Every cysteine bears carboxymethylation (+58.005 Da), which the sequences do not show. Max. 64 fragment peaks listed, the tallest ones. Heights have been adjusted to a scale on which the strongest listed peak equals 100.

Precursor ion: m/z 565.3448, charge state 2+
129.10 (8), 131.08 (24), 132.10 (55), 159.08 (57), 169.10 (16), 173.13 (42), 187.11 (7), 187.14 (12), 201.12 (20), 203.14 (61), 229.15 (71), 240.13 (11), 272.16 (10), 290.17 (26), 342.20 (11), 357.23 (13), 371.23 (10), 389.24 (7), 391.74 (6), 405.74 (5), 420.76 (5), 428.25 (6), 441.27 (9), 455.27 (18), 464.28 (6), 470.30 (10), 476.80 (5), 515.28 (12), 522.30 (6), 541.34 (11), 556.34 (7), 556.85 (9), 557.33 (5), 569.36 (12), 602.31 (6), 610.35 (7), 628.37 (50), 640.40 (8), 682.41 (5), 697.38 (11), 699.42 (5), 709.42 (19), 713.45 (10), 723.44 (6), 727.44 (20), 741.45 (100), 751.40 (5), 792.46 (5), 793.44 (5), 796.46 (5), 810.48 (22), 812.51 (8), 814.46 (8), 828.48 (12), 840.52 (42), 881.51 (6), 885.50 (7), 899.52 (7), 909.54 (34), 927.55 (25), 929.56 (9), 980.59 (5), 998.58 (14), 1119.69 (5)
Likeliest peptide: SLAKDLIVSAL, 0.90
Elemental formula: C51H92N12O16
Monoisotopic mass: 1128.6754 Da
Precursor mass error: -0.3 ppm
Precursor neutral mass: 1128.675 Da
Residues whose order the peaks leave open: S1-L2, K4-D5
Peak assignments: 131.08 (int SA-28); 132.10 (y1); 159.08 (int SA); 169.10 (int VS-18); 173.13 (a2); 187.11 (int VS); 201.12 (b2); 203.14 (y2); 272.16 (b3); 290.17 (y3); 342.20 (int DLI); 371.23 (b7^2); 389.24 (y4); 420.76 (b8^2); 428.25 (int LAKD); 441.27 (int DLIV); 455.27 (b9-18^2); 464.28 (b9^2); 470.30 (int KDLI); 515.28 (b5); 556.34 (prec-18^2); 610.35 (b6-18); 628.37 (b6); 713.45 (a7); 723.44 (b7-18); 741.45 (b7); 840.52 (b8); 909.54 (b9-18); 927.55 (b9); 929.56 (y9)

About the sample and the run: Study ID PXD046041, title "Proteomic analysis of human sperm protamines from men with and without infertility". The specimen is from Homo sapiens. Proteins were subjected to digestion with chymotrypsin. Tandem mass spectra were obtained on Orbitrap Fusion Lumos.